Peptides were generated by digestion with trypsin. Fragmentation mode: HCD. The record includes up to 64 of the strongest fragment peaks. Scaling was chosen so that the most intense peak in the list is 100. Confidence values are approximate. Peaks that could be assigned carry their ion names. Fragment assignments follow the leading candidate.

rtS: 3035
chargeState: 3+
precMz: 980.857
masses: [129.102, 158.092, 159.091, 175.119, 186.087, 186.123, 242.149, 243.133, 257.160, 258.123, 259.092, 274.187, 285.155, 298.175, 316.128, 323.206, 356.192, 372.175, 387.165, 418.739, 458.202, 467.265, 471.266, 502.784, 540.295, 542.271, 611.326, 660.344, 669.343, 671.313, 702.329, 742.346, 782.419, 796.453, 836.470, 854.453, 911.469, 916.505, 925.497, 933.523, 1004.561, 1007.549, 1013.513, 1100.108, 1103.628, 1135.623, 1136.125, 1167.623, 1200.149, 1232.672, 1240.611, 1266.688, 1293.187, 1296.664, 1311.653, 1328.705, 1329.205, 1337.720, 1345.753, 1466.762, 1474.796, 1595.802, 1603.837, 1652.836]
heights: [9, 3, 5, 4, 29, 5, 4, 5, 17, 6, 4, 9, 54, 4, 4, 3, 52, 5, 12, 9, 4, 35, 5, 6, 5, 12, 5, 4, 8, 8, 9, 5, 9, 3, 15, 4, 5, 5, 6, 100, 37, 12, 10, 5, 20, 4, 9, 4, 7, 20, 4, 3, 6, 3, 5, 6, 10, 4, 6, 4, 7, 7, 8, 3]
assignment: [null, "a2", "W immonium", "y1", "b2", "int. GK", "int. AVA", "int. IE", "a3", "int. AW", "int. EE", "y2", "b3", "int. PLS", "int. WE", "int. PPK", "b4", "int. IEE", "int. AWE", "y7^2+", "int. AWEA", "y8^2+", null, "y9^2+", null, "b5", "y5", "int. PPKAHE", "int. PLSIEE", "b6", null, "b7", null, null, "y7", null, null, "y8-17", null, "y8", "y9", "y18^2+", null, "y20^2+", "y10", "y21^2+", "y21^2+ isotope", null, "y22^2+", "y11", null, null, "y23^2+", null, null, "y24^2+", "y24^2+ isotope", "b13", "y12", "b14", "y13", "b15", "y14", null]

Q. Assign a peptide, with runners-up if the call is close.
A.
- (+43.01)-AAVAWEAGKPLSIEEIEVAPPKAHEVR [confident]

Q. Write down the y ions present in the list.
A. y1, y2, y5, y7, y8, y9, y10, y11, y12, y13, y14, y18, y20, y21, y22, y23 and y24.

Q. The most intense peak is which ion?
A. The identity of the m/z 933.523 peak is y8: the last 8 residues (PPKAHEVR), charge 1+.

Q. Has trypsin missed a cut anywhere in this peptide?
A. 1 missed: after K22.

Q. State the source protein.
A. Alcohol dehydrogenase class-3 (ADH5, P11766), residues 10 to 36.